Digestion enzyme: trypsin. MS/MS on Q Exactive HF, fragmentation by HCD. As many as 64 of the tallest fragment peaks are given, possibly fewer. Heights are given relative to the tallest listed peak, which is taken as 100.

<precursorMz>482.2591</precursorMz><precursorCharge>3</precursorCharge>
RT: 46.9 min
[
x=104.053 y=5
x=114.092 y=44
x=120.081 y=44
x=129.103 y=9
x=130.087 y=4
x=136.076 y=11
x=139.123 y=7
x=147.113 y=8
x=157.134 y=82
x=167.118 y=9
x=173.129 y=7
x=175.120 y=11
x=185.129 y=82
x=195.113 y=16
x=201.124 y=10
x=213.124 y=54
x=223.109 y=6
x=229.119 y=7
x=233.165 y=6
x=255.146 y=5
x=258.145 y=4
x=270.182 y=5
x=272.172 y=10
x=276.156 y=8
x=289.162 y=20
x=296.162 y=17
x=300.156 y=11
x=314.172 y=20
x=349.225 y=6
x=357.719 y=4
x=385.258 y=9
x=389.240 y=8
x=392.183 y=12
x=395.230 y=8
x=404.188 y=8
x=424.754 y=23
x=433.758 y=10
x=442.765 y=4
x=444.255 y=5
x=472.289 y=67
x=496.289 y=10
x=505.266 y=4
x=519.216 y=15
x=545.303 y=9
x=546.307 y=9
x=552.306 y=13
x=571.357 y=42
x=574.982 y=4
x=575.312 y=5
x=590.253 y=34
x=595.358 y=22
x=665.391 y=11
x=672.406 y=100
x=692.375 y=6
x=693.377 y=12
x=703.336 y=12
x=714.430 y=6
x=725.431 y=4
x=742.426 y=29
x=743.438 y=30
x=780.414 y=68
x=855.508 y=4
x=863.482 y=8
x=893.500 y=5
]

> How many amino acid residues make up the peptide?
Peptide length = 12 residues.

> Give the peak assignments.
y1 175.120
y2 289.162
y3 404.188
y4 519.216
y5 590.253
y6 703.336
b4 496.289
b5 595.358
b6 742.426
b7 855.508
a6 714.430
imm(F) 120.081

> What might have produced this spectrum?
  PRIEVFLADDNR 99%

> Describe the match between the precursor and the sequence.
The m/z calculates to 482.2563, so the error is +5.8 ppm.

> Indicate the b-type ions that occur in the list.
b4, b5, b6 and b7.

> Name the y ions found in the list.
y1, y2, y3, y4, y5 and y6.

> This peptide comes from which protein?
Stage 0 sporulation protein A homolog (DFP98_101429, A0A3D9KSR7, Cohnella phaseoli), residues 2 to 13 (not unique: other genes encoding it, 1).